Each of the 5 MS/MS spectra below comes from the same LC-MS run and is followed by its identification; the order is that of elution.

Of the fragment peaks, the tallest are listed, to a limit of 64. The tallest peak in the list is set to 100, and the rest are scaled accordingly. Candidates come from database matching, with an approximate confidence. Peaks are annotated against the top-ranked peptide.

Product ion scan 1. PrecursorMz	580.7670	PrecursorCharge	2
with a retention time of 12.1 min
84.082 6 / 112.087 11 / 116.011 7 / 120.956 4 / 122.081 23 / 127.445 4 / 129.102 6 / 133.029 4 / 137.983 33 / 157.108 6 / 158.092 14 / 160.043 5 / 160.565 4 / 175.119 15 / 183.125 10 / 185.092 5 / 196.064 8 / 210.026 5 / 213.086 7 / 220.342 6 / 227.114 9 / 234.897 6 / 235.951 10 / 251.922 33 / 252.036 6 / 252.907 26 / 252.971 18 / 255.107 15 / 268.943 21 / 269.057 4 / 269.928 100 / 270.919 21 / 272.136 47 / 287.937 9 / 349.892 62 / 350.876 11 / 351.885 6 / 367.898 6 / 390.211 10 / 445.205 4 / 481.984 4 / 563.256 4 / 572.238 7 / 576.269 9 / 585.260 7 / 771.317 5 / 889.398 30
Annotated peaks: 175.119 [y1 +R], 390.211 [y4 +ASG], 576.269 [y6 +GE], 889.398 [y9 +PSE], 445.205 [y9++], 272.136 [b2 +RD], 585.260 [b5 +PSE], 771.317 [b7 +GE], 157.108 [y1-H2O], 158.092 [y1-NH3], 255.107 [b2-NH3], 112.087 [imm(R-NH3)]
Proposed peptides:
1) RDPSEGEASGR - very likely, 90%
Intensity explained: 26%; Bonds covered: 4 of 10

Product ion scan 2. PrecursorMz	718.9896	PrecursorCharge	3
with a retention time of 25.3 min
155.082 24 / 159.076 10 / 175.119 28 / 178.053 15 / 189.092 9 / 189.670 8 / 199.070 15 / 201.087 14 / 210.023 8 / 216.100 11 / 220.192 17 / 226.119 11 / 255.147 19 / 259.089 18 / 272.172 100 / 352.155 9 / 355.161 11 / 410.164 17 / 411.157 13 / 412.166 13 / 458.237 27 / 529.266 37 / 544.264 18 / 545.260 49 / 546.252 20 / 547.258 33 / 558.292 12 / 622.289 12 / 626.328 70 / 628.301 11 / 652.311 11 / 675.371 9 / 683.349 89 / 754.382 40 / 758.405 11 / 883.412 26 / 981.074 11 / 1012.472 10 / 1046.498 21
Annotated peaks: 175.119 [y1 +R], 272.172 [y2 +P], 458.237 [y4 +GE], 626.328 [y6 +PA], 683.349 [y7 +G], 754.382 [y8 +A], 1012.472 [y10 +EE], 255.147 [y2-NH3], 652.311 [b9-H2O], 155.082 [internal-GP], 159.076 [internal-AS], 201.087 [internal-AE], 216.100 [internal-ASG], 226.119 [internal-AGP], 355.161 [internal-EAGP]
Proposed peptides:
1) GAASGPSAAEEAGSEEAGPAGEPR - very likely, 90%
Intensity explained: 53%; Bonds covered: 7 of 23

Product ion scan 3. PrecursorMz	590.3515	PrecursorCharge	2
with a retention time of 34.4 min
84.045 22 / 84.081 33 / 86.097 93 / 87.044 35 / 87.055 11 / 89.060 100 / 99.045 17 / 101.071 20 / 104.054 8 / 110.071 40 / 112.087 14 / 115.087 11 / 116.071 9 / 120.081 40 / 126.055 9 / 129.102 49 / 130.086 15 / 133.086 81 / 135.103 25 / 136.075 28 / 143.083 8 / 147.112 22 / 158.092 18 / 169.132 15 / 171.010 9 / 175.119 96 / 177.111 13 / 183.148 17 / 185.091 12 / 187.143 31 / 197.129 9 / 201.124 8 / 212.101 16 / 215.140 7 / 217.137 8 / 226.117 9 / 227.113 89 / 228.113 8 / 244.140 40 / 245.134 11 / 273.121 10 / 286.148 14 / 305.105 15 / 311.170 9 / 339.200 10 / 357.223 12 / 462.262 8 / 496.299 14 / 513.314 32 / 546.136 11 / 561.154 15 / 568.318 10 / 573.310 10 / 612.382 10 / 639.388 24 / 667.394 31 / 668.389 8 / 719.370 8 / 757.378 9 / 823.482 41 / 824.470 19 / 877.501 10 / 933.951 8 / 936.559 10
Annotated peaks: 175.119 [y1 +R], 513.314 [y4 +PLQ], 612.382 [y5 +V], 823.482 [y7 +PN], 936.559 [y8 +L], 244.140 [b2 +SR], 357.223 [b3 +L], 568.318 [b5 +PN], 667.394 [b6 +V], 158.092 [y1-NH3], 286.148 [y2-NH3], 227.113 [b2-NH3], 639.388 [a6], 311.170 [internal-PNV], 339.200 [internal-PLQ], 84.045 [imm(Q-NH3)], 86.097 [imm(L/I)], 87.055 [imm(N)], 101.071 [imm(Q)], 112.087 [imm(R-NH3)]
Proposed peptides:
1) SRLPNVPLQR - near certain, 99%
Intensity explained: 42%; Bonds covered: 5 of 9

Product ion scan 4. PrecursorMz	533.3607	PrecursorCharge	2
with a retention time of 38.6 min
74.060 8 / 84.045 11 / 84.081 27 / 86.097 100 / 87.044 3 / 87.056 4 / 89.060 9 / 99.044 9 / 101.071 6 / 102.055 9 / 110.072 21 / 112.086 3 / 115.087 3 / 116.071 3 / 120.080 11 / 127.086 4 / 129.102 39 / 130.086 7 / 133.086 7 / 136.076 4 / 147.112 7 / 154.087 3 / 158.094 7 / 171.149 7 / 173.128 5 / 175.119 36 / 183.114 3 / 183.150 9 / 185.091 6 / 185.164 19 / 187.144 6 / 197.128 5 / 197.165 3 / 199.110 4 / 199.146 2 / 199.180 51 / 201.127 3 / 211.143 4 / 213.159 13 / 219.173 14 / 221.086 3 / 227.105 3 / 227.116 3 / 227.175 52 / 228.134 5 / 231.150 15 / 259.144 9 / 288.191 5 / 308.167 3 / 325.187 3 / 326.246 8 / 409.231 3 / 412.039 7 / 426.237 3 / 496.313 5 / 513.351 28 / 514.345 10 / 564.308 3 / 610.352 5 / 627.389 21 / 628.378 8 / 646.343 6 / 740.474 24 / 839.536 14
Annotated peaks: 175.119 [y1 +R], 513.351 [y4 +PIK], 627.389 [y5 +N], 740.474 [y6 +L], 839.536 [y7 +V], 227.175 [b2 +LL], 326.246 [b3 +V], 158.094 [y1-NH3], 199.180 [a2], 183.150 [internal-PI-CO], 185.164 [internal-LV-CO], 211.143 [internal-PI], 213.159 [internal-LV], 228.134 [internal-LN], 325.187 [internal-LNP], 84.081 [imm(K-NH3)], 86.097 [imm(L/I)], 87.056 [imm(N)], 112.086 [imm(R-NH3)]
Proposed peptides:
1) LLVLNPIKR - near certain, 98%
Intensity explained: 58%; Bonds covered: 5 of 8

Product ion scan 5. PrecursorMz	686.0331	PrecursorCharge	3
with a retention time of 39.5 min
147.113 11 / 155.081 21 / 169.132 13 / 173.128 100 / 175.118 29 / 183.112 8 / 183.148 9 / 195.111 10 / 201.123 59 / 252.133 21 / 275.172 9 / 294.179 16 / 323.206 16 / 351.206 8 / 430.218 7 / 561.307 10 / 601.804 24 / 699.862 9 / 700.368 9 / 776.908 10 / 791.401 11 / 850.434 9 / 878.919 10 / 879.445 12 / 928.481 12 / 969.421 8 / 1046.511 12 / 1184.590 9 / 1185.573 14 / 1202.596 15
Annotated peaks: 175.118 [y1 +R], 791.401 [y6], 1202.596 [y10], 601.804 [y10++], 699.862 [y12++ +PV], 776.908 [y14++ +GP], 850.434 [y15++ +F], 928.481 [y17++ +VG], 201.123 [b2 +SL], 561.307 [b6], 1184.590 [y10-H2O], 1185.573 [y10-NH3], 183.112 [b2-H2O], 173.128 [a2], 155.081 [internal-GP], 195.111 [internal-PP], 252.133 [internal-GPP], 294.179 [internal-PPV], 700.368 [y12++ M+1]
Proposed peptides:
1) SLVGFGPPVPAKDTETRER - very likely, 90%
Intensity explained: 77%; Bonds covered: 8 of 18

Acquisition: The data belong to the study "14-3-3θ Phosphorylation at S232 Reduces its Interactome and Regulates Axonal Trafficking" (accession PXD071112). The sample was sourced from Mus musculus. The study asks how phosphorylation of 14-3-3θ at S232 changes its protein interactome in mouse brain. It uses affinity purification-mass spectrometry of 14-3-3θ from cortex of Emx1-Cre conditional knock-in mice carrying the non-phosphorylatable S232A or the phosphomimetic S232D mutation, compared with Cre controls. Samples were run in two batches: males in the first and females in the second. The protease used was trypsin. The mass spectrometer used was LTQ Orbitrap Velos, with HCD as the fragmentation method.